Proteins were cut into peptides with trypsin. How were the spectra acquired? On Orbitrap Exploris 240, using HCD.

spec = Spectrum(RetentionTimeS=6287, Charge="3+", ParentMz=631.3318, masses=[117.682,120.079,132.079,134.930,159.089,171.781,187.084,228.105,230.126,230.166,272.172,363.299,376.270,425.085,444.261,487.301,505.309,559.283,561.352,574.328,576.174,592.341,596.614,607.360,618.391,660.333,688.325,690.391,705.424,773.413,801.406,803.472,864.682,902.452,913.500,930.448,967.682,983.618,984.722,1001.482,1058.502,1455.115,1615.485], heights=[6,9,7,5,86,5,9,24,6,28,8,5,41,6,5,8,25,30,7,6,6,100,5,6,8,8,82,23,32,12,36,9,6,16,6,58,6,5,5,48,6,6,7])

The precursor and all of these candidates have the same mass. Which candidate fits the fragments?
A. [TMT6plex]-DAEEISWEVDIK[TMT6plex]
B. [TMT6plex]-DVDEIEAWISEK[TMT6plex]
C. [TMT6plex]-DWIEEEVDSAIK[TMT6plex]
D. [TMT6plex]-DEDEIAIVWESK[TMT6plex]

[TMT6plex]-DVDEIEAWISEK[TMT6plex], candidate B.

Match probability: 99%
Peak assignments: 592.341 y3, 159.089 imm. W, 688.325 b4, 930.448 b6, 1001.482 b7, 376.270 y1, 801.406 b5, 705.424 y4, 559.283 b3, 230.166 whole tag, 505.309 y2, 902.452 a6, 773.413 a5, 660.333 a4, 487.301 y2-H2O, 574.328 y3-H2O, 444.261 b2
Probably co-isolated: [TMT6plex]-FALEILPDM[Oxidation]LEK[TMT6plex], 3+, precursor 631.69. Ions: 561.352 b3, 618.391 y3, 690.391 b4, 803.472 b5